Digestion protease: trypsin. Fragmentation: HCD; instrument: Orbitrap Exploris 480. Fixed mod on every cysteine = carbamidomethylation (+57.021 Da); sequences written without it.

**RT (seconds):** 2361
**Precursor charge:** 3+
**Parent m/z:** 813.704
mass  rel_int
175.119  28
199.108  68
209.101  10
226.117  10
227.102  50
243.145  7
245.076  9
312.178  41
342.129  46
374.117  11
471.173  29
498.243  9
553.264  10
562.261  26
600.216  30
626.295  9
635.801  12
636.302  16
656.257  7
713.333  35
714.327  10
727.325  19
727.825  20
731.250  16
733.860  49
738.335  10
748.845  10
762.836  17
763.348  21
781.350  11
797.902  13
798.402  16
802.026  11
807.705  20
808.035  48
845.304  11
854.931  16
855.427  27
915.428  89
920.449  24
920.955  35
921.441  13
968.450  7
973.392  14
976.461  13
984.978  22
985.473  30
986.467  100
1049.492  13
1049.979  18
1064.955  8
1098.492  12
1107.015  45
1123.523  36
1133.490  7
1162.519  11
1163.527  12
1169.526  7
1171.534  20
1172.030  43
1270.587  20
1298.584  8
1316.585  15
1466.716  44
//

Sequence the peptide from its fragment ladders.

Given a precursor m/z of 813.704 and a charge of 3+, the neutral mass equals 2438.090 Da.

y series, C-terminal residue first, counted from water plus a proton (19.018):
y1 175.119: +156.101 = R
y2 312.178: +137.059 = H
y(n) 498.243: +186.065 = possibly W, or A + D, or E + G
y(n) 626.295: +128.052 = Q
y(n) 713.333: +87.038 = S
y(n) 915.428: +202.095 = possibly A + M, or T + T
y(n) 986.467: +71.039 = A
y(n) 1123.523: +137.056 = H
y(n) 1270.587: +147.064 = F
y(n) 1466.716: +196.129 = possibly P + V
End of the y ladder to MH+: 972.38 = a stretch of undetermined residues

Here is the b series, read from the N-terminus and starting from a proton (1.007):
b2 227.102: +226.095 = possibly E + P
b3 342.129: +115.027 = D
b4 471.173: +129.044 = E
b5 600.216: +129.043 = E
b6 731.250: +131.034 = M
b7 845.304: +114.054 = N
b8 973.392: +128.088 = K
b10 1169.526: +196.134 = possibly P + V
b11 1316.585: +147.059 = F

Sequence with mass gaps: (226.095 Da)DEEMNK(196.134 Da)FHA(202.095 Da)SQ(186.065 Da)HR.

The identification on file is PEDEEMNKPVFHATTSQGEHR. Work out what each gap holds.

Gap 226.095 -> PE (226.095)
Gap 196.134 -> PV (196.121)
Gap 202.095 -> TT (202.095)
Gap 186.065 -> GE (186.064)
Its calculated mass is 2438.092 Da, and the precursor gives 2438.090.

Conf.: confident, 99%
Fragment matches:
ion	m/z
y9	986.467
y8	915.428
a2	199.108
b2	227.102
y13++	733.860
parent-NH3+++	808.035
b3	342.129
y19++	1107.015
y13	1466.716
y20++ M+1	1172.030
y2	312.178
y10	1123.523
y6	713.333
y16++ M+1	920.955
b5	600.216
y17++ M+1	985.473
b4	471.173
y1	175.119
y15++ M+1	855.427
y10++	562.261
y16++	920.449
y17++	984.978
y11	1270.587
b12++ M+1	727.825
y20++	1171.534
parent-H2O+++	807.705
b12++	727.325
b13++	762.836
b6	731.250
y15++	854.931
y11++ M+1	636.302
y14++ M+1	798.402
b11	1316.585
b8	973.392
y18++	1049.492
y14++	797.902
y17-NH3++	976.461
y11++	635.801
y19-NH3++	1098.492
y20+++	781.350
internal EDE	374.117
b7	845.304
y20-H2O++	1162.519
y10-H2O++	553.264
internal HA	209.101
y19+++	738.335
y5	626.295
y4	498.243
internal ED	245.076
b11-H2O	1298.584
b10	1169.526
y9-H2O	968.450
internal NK	243.145